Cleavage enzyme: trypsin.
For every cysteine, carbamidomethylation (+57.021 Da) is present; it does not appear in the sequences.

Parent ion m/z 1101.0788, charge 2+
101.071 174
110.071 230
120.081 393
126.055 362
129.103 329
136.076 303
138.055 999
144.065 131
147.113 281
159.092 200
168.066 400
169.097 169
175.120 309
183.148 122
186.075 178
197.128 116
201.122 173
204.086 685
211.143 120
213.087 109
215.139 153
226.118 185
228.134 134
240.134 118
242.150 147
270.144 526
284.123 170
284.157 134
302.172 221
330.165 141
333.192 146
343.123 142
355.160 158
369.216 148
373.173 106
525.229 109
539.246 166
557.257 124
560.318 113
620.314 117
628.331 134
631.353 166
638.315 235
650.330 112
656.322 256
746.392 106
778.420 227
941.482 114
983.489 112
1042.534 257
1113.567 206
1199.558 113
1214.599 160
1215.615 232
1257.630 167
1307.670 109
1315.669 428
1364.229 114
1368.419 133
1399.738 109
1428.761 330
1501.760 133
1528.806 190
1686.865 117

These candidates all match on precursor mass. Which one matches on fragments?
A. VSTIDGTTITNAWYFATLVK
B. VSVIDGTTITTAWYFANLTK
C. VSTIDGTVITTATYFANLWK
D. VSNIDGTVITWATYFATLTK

VSTIDGTVITTATYFANLWK (C). Matched ions (b and y): 1 for A, 6 for B, 11 for C and 2 for D.

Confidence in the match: 0.99
Interpreted peaks: [(120.081, "immonium F"), (129.103, "y1-H2O"), (136.076, "immonium Y"), (147.113, "y1"), (159.092, "immonium W"), (169.097, "b2-H2O"), (270.144, "b3-H2O"), (302.172, "int(STI)"), (330.165, "int(TID)"), (333.192, "y2"), (373.173, "int(DGTV)"), (560.318, "y4"), (631.353, "y5"), (656.322, "b7-H2O"), (778.420, "y6"), (941.482, "y7"), (1042.534, "y8"), (1113.567, "y9"), (1214.599, "y10"), (1315.669, "y11"), (1428.761, "y12")]